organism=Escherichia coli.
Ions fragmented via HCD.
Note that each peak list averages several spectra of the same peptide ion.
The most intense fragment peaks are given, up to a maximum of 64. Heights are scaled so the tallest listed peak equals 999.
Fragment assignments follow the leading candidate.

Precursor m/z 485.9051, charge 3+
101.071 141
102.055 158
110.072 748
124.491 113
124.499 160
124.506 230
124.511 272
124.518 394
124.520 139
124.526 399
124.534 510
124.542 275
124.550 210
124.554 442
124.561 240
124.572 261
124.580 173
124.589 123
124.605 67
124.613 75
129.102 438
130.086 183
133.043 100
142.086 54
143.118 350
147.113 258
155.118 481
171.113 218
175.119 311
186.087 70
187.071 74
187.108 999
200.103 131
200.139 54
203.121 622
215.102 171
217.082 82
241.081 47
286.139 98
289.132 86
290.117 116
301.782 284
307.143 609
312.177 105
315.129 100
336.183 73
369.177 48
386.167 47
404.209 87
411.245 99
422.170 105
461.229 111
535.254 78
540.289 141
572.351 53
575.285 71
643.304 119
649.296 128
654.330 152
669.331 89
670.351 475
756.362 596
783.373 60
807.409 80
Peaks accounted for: 147.113: y1, 307.143: y2, 422.170: y3, 535.254: y4, 649.296: y5, 670.351: b6, 807.409: b7, 404.209: b7^2+, 461.229: b8^2+, 575.285: b10^2+, 129.102: y1-H2O, 130.086: y1-NH3, 289.132: y2-H2O, 290.117: y2-NH3, 286.139: internal-VEG, 102.055: imm(E), 110.072: imm(H), 133.043: imm(C(cam))
Plausible peptides: {"RLVEGDHNIDC(+57.02)K": 0.99}
Modified residues: carbamidomethylation on C11
Calculated mass: 1454.6936 Da
Share of listed intensity explained: 29%
Protein: Protein YjdM (yjdM, P0AFJ1)
Residues: 83-94
Taxon: Escherichia coli
Order not fixed by the main ion series: R1-D6